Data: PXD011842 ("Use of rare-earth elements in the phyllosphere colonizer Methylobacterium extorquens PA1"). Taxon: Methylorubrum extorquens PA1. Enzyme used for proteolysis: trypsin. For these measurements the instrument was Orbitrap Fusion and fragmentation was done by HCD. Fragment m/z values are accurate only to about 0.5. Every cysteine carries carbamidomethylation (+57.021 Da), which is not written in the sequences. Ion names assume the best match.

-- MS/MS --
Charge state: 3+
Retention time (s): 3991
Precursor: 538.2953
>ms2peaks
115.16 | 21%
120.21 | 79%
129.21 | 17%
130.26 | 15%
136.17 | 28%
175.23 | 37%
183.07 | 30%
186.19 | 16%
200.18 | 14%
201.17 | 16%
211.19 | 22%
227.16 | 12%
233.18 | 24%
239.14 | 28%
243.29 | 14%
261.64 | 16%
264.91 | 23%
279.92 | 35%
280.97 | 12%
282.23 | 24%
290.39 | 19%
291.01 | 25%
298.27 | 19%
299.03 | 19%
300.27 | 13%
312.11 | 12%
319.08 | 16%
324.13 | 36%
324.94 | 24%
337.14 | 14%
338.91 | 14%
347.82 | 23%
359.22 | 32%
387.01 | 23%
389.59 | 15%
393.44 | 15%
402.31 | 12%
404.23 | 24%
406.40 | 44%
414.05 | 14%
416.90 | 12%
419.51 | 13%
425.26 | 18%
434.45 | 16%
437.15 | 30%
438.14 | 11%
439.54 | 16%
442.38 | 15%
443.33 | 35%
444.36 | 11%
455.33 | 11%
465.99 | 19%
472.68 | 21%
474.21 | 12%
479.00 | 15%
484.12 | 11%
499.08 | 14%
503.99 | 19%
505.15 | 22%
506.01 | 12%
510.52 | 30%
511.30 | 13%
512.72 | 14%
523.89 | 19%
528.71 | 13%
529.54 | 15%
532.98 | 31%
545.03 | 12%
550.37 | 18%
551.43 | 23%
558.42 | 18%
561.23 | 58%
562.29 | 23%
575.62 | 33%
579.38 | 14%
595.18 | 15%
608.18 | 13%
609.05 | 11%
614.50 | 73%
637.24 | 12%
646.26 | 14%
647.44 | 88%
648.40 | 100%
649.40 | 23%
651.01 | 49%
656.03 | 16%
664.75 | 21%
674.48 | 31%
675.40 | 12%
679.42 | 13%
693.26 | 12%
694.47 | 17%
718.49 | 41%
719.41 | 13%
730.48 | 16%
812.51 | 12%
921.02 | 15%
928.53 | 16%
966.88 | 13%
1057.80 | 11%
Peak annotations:
mz,ion
175.23,y1+ +R
550.37,y4+ +LFD
647.44,y5+ +P
718.49,y6+ +A
928.53,y8+ +PL
529.54,y9++ +E
614.50,y11++ +GI
200.18,b2+ +AK
443.33,b5+ +EGG
484.12,b10++
425.26,b5-H2O+
120.21,F immonium
444.36,b5+ iso1
719.41,y6+ iso1
Peptide: AKEGGIEPLAPLFDR - 99%
Chemical formula: C73H117N19O22
Monoisotopic mass: 1611.8621 Da
Error: +1.2 ppm
Bonds covered: 9 of 14
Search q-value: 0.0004
Protein: UDP-N-acetylmuramoylalanine--D-glutamate ligase (murD, A0A2N9AIS7)
Protein positions: 358-372
Protein's organism: Methylorubrum extorquens
Neutral mass: 1611.864 Da